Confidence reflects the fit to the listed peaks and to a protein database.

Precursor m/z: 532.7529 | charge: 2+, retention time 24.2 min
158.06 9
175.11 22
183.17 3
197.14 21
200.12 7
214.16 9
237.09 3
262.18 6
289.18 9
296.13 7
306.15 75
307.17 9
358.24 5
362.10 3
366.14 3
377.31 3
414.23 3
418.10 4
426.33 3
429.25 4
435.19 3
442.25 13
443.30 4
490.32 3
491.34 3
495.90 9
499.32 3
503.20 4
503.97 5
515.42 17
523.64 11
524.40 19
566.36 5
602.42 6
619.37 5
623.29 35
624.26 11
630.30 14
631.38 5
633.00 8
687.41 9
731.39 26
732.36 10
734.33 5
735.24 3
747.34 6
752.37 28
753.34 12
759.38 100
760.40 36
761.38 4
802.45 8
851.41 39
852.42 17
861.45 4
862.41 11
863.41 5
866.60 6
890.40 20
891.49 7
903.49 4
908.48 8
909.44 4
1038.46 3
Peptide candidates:
  GRVEGMEMR (0.99)
PTMs: none; Mass error: +0.9 ppm; Bonds covered: 7 of 8; Observed mass: 1063.491 Da
Peak assignments:
* 158.06 = y1-NH3
* 175.11 = y1
* 197.14 = b2-NH3
* 214.16 = b2
* 289.18 = y2-NH3
* 296.13 = b3-NH3
* 306.15 = y2
* 414.23 = a4
* 418.10 = y3-NH3
* 426.33 = y7(2+)
* 435.19 = y3
* 442.25 = b4
* 443.30 = b4 isotope
* 499.32 = b5
* 523.64 = prec-H2O(2+)
* 566.36 = y4
* 602.42 = a6
* 623.29 = y5
* 624.26 = y5 isotope
* 630.30 = b6
* 631.38 = b6 isotope
* 731.39 = a7
* 734.33 = y6-H2O
* 752.37 = y6
* 753.34 = y6 isotope
* 759.38 = b7
* 760.40 = b7 isotope
* 851.41 = y7
* 852.42 = y7 isotope
* 862.41 = a8
* 890.40 = b8
* 891.49 = b8 isotope

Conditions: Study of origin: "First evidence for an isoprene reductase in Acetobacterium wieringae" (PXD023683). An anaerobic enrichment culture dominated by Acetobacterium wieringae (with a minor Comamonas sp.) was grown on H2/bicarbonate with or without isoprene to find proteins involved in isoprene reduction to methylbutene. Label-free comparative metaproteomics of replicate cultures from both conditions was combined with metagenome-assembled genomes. Conditions of this sample: organism: enrichment culture (Acetobacterium wieringae and Comamonas sp.); material: cells; medium: H2/bicarbonate minimal medium; treatment: no isoprene; time: 10 days. Cleavage enzyme: trypsin. Fragmentation: HCD; instrument: Orbitrap Fusion Lumos. Low-resolution MS/MS; allow 0.5 m/z on fragment masses.